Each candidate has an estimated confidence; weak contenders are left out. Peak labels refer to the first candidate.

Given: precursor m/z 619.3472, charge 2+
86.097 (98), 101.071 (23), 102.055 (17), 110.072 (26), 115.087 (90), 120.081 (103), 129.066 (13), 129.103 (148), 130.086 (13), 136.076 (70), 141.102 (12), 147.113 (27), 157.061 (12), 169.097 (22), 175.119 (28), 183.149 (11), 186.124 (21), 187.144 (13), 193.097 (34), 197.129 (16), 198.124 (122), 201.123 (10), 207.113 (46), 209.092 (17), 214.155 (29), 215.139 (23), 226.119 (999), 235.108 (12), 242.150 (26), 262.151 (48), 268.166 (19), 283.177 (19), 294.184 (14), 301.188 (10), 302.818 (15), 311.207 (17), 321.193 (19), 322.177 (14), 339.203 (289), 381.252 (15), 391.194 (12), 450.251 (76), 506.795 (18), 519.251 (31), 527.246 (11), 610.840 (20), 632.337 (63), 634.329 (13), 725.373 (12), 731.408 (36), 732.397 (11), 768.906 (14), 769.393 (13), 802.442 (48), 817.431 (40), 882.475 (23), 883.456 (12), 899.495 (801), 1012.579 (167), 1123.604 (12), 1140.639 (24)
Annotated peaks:
ion	m/z
y1	175.119
y2	262.151
y3	391.194
y4	519.251
y5	632.337
y6	731.408
y7	802.442
y8	899.495
y8++	450.251
y9	1012.579
y9++	506.795
y10	1140.639
b2	226.119
b3	339.203
y8-NH3	882.475
y10-NH3	1123.604
b2-NH3	209.092
b3-H2O	321.193
b3-NH3	322.177
a2	198.124
a3	311.207
parent-NH3++	610.840
internal PA-CO	141.102
internal PA	169.097
internal QL-CO	214.155
internal QL	242.150
internal PAV	268.166
internal LPAV	381.252
Imm-L/I	86.097
Imm-Q	101.071
Imm-E	102.055
Rank 1: PQLPAVLQESR
Confidence: 99%
PTMs: none; Chemical formula: C54H92N16O17; Bond coverage: 10 of 10; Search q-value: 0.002; Protein match: 2-oxoglutarate dehydrogenase-like, mitochondrial (Ogdhl, E9Q7L0); Taxon: Mus musculus; Measured neutral mass: 1236.680 Da; Cleavage: one end was not made by the enzyme; Residues the ladder does not order: none

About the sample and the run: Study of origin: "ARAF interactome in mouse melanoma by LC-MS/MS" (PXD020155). The origin of the sample is Mus musculus. Conditions of this sample: strain: NRAS-mutated mouse melanoma cells; material: cultured melanoma cells; medium: HAM F-12 with 10% fetal bovine serum; extract: anti-ARAF immunoprecipitation, on-bead tryptic digest. Peptides were produced with trypsin as the protease. Instrument: Q Exactive HF-X (fragmentation by HCD).